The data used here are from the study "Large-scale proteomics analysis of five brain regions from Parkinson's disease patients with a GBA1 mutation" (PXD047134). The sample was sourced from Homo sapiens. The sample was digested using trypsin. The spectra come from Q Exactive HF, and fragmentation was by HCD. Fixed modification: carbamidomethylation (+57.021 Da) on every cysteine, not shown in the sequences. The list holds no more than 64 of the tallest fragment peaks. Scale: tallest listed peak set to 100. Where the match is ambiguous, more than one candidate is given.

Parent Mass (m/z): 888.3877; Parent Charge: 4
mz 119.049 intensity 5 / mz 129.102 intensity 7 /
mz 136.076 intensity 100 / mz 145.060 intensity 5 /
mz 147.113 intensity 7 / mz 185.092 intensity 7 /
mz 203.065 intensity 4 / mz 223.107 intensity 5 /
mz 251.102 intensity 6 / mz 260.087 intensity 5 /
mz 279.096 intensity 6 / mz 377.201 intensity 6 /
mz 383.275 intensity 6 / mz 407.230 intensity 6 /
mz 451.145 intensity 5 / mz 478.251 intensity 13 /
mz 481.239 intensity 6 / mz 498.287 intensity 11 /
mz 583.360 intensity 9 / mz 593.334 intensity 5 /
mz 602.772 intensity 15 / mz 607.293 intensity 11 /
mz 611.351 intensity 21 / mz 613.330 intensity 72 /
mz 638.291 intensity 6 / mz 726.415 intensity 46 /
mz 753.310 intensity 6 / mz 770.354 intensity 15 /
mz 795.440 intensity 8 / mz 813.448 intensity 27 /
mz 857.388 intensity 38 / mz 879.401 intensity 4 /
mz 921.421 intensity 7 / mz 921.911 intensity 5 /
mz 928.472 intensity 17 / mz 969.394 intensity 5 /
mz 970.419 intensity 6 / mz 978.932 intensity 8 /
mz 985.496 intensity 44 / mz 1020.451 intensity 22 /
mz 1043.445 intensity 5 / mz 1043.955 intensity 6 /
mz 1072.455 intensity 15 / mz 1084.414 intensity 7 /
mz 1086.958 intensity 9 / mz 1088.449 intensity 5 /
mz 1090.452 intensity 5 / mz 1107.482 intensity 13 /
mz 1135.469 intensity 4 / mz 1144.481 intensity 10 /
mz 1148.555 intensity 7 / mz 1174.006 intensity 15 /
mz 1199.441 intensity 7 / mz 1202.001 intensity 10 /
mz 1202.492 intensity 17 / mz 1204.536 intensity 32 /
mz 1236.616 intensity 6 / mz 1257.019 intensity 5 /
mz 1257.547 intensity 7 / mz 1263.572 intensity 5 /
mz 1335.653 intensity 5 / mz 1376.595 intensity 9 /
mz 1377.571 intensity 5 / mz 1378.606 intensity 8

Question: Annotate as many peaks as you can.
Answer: 147.113 (y(1)+) | 377.201 (y(3)+) | 478.251 (y(4)+) | 607.293 (y(5)+) | 770.354 (y(6)+) | 857.388 (y(7)+) | 1020.451 (y(8)+) | 1107.482 (y(9)+) | 1204.536 (y(10)+) | 602.772 (y(10)++) | 1376.595 (y(12)+) | 921.421 (y(17)++) | 978.932 (y(18)++) | 1043.445 (y(19)++) | 1086.958 (y(20)++) | 1144.481 (y(21)++) | 1202.001 (y(22)++) | 383.275 (b(3)+) | 613.330 (b(5)+) | 726.415 (b(6)+) | 813.448 (b(7)+) | 407.230 (b(7)++) | 928.472 (b(8)+) | 985.496 (b(9)+) | 1148.555 (b(10)+) | 1263.572 (b(11)+) | 1378.606 (b(12)+) | 1174.006 (b(22)++) | 1135.469 (b(31)+++) | 129.102 (y(1)-H2O+) | 1090.452 (y(9)-NH3+) | 970.419 (y(18)-NH3++) | 795.440 (b(7)-H2O+) | 1257.547 (b(24)-NH3++) | 185.092 (int PS) | 203.065 (int SN[+0.9840]) | 223.107 (int SY-CO) | 251.102 (int SY) | 260.087 (int SN[+0.9840]G) | 279.096 (int YD) | 451.145 (int N[+0.9840]GYD) | 136.076 (imm(Y)) | 1043.955 (y(19)++ M+1)

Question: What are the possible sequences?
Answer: RLLDDISN[+0.9840]GYDDSEDGGHTLGDPSYSYETTEK (confidence 0.99)

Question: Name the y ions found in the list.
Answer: y1, y3, y4, y5, y6, y7, y8, y9, y10, y12, y17, y18, y19, y20, y21 and y22.

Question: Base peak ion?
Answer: The signal at m/z 136.076 corresponds to imm(Y), namely the immonium ion of tyrosine.

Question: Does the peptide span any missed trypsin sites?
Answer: Cleavage did not occur after R1; the total is 1.

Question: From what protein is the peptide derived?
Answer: Microtubule-associated protein 1B (MAP1B, P46821), residues 1982 to 2013.